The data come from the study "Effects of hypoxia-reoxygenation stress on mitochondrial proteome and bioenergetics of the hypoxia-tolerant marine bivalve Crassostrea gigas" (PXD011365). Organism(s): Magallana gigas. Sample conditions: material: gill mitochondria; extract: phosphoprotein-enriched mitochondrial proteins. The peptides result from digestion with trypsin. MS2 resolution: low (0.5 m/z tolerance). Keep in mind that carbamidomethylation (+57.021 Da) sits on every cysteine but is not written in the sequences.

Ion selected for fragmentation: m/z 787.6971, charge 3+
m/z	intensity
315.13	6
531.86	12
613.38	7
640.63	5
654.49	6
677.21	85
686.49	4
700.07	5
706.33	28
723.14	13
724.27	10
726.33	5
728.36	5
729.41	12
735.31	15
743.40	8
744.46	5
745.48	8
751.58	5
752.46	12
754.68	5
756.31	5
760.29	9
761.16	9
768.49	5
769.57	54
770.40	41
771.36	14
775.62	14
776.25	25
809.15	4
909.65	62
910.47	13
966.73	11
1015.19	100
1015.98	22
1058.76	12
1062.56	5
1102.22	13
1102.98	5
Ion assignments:
1015.19 → y20++
677.21 → y20+++
909.65 → y18++
706.33 → y21+++
735.31 → y22+++
1102.22 → y22++
531.86 → y10++
1058.76 → y21++
966.73 → y19++
760.29 → y15++
613.38 → a7+
654.49 → y13++
315.13 → b4-H2O+
1062.56 → y10+
751.58 → y15-H2O++
686.49 → y6-H2O+
Peptide: SASSPNPNSPDSSAPSSSEKVNSK
Confidence in the match: 90%
PTMs: none
Elemental formula: C94H153N29O42
Calculated mass: 2360.0728 Da
Explained intensity: 56%
Source protein: Stress-induced-phosphoprotein 1 (CGI_10011125, K1PBB1)
Protein positions: 225-248
Observed mass: 2360.069 Da